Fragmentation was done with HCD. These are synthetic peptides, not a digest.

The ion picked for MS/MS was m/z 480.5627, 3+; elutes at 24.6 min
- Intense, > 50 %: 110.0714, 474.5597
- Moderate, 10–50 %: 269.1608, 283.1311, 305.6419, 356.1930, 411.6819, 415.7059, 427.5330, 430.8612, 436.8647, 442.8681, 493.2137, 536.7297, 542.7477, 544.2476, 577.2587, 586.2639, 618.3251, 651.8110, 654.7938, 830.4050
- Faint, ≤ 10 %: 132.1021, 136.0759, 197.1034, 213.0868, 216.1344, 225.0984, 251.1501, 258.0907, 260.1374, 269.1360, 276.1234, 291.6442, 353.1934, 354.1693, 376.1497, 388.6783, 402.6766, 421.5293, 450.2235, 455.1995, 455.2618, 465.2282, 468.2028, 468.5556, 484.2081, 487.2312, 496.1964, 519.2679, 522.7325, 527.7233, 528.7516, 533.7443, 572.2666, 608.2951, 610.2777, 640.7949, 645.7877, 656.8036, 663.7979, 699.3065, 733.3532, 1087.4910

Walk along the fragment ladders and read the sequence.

Taking the precursor at m/z 480.5627 with its charge of 3+, we get a neutral mass of 1438.666 Da.

y ladder from the C-terminus, baseline water + proton = 19.018:
y1 132.1021: +113.0843 = L/I
y2 269.1608: +137.0587 = H
y3 356.1930: +87.0322 = S
y4 455.2618: +99.0688 = V
y5 618.3251: +163.0633 = Y
y6 733.3532: +115.0281 = D
y7 830.4050: +97.0518 = P
y9 1087.4910: +257.0860 = tentatively C(+57.02) + P, or E + Q, order unknown
Subtract the last y ion from the whole peptide (MH+): 352.18 = residues not identified by this step

b ladder, starting at 1.007 for a proton, read from the N-terminus:
b2 225.0984: +224.0911 = tentatively H + S, order unknown
b3 353.1934: +128.0950 = K
b5 610.2777: +257.0843 = tentatively C(+57.02) + P, or E + Q, order unknown

What the steps support is <224.0911>K<257.0843>PDYVSHL; they leave the rest open. L stands for leucine or isoleucine, which have the same mass.

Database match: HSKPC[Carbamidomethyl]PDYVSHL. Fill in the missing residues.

The gap of 224.0911 is HS, calculated 224.091.
The gap of 257.0843 is PC[Carbamidomethyl], calculated 257.083.
The whole peptide comes to 1438.666 Da, against 1438.666 measured.

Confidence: 0.99
Peak identities:
m/z 110.0714: Imm-H
m/z 132.1021: y1
m/z 136.0759: Imm-Y
m/z 197.1034: a2
m/z 213.0868: int PD
m/z 216.1344: int SK
m/z 225.0984: b2
m/z 251.1501: y2-H2O
m/z 258.0907: int PC[Carbamidomethyl]
m/z 269.1608: y2
m/z 305.6419: b5 2+
m/z 353.1934: b3
m/z 354.1693: b6 2+
m/z 356.1930: y3
m/z 376.1497: int PDY
m/z 402.6766: b7-H2O 2+
m/z 411.6819: b7 2+
m/z 415.7059: y7 2+
m/z 455.2618: y4
m/z 474.5597: parent-H2O 3+
m/z 484.2081: b8-H2O 2+
m/z 487.2312: int YVSH
m/z 493.2137: b8 2+
m/z 533.7443: b9-H2O 2+
m/z 542.7477: b9 2+
m/z 544.2476: y9 2+
m/z 577.2587: b10-H2O 2+
m/z 586.2639: b10 2+
m/z 608.2951: y10 2+
m/z 610.2777: b5
m/z 618.3251: y5
m/z 645.7877: b11-H2O 2+
m/z 651.8110: y11 2+
m/z 654.7938: b11 2+
m/z 699.3065: int PDYVSH
m/z 733.3532: y6
m/z 830.4050: y7
m/z 1087.4910: y9